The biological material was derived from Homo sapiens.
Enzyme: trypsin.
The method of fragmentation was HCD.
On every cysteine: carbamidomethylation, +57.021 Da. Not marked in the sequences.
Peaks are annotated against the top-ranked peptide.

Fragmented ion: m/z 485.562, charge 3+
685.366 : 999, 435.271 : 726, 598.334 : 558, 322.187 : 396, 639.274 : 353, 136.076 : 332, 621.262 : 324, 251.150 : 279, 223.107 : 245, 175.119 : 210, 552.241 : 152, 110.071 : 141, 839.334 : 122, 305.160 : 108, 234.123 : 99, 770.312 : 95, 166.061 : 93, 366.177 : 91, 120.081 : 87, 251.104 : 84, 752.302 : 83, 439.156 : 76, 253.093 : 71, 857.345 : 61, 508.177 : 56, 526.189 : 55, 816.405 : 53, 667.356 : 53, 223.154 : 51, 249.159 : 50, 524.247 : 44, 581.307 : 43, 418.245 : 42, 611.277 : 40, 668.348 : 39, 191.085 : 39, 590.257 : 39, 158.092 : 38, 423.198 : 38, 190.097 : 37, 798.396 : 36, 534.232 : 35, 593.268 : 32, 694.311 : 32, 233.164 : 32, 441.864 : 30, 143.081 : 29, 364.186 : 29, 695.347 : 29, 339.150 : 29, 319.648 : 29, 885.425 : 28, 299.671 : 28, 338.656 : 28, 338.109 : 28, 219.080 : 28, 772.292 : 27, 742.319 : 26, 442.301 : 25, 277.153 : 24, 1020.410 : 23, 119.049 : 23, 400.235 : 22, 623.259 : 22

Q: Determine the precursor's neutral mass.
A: It is 1453.664 Da, since (m/z − 1.00728) × 3 gives that value.

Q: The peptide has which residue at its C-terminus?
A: Arginine, symbol R.

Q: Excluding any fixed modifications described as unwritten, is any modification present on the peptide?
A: Yes. To be listed: deamidation on N3.

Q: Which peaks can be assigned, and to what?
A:
y1+: 175.119
y2+: 322.187
y3+: 435.271
y4+: 598.334
y4++: 299.671
y5+: 685.366
y6+: 816.405
b2+: 251.150
b3+: 366.177
b4+: 423.198
b5+: 552.241
b6+: 639.274
b7+: 770.312
b8+: 857.345
b9+: 1020.410
y1-NH3+: 158.092
y2-NH3+: 305.160
y3-NH3+: 418.245
y4-NH3+: 581.307
y5-H2O+: 667.356
y6-H2O+: 798.396
y7-H2O+: 885.425
b5-H2O+: 534.232
b6-H2O+: 621.262
b7-H2O+: 752.302
b8-H2O+: 839.334
a2+: 223.154
a5+: 524.247
a6+: 611.277
a7+: 742.319
internal-SM-CO: 191.085
internal-SM: 219.080
internal-SY-CO: 223.107
internal-YL-CO: 249.159
internal-SY: 251.104
internal-HN(deam): 253.093
internal-YL: 277.153
internal-SYL: 364.186
internal-HN(deam)GE: 439.156
H immonium: 110.071
F immonium: 120.081
Y immonium: 136.076

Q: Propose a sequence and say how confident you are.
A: IHN(deam)GESMSYLFR
Posterior probability: 99%
Lower-ranked matches: none

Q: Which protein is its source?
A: Phosphoribosyl pyrophosphate synthase-associated protein 2 (PRPSAP2, O60256), residues 352 to 363.

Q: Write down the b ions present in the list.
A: b2, b3, b4, b5, b6, b7, b8 and b9.